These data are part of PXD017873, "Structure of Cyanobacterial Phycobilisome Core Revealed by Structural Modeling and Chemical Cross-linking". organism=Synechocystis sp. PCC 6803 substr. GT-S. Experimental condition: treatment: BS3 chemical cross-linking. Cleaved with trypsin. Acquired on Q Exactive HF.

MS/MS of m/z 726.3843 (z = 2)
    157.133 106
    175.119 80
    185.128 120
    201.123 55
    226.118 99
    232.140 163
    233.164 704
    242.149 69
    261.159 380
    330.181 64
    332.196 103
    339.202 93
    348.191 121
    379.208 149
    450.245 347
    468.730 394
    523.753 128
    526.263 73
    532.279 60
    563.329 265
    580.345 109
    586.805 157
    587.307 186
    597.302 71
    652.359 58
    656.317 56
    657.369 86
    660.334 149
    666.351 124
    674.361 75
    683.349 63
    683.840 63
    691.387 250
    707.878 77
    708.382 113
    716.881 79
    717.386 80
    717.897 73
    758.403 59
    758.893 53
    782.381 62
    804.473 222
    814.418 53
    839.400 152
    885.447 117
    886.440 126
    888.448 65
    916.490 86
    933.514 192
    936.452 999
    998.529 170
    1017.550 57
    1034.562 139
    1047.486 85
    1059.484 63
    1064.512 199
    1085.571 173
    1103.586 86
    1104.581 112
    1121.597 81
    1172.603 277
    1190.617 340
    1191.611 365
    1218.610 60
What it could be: not identified